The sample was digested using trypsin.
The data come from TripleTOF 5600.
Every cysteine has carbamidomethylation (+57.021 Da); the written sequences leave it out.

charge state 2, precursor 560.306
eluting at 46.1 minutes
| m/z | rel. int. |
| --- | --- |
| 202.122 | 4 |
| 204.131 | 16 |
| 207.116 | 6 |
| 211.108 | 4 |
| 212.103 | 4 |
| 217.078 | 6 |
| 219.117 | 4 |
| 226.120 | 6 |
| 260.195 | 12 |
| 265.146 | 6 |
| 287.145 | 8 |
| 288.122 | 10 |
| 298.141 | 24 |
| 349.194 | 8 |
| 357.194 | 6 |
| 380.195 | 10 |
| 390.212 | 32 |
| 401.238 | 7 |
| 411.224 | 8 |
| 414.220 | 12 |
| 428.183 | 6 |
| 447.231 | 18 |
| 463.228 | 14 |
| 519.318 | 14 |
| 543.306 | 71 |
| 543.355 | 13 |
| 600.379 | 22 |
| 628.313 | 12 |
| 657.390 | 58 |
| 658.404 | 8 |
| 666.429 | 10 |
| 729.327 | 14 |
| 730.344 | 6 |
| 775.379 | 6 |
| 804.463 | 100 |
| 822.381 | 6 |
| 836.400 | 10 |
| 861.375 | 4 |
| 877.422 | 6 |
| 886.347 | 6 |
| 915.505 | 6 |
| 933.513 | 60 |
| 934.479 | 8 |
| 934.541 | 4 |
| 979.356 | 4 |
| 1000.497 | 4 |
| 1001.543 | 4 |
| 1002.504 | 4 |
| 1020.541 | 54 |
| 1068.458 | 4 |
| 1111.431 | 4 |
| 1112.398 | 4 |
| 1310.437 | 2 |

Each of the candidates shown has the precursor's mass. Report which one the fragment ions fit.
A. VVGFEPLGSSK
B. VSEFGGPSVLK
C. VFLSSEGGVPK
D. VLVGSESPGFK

B, VSEFGGPSVLK. b and y ion matches: 1 for A, 8 for B, 1 for C and 1 for D.

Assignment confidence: 99%
Annotated peaks:
212.103,internal-GGP
260.195,y2+
298.141,b3-H2O+
463.228,b4+
543.355,y5+
600.379,y6+
657.390,y7+
804.463,y8+
915.505,y9-H2O+
933.513,y9+
1020.541,y10+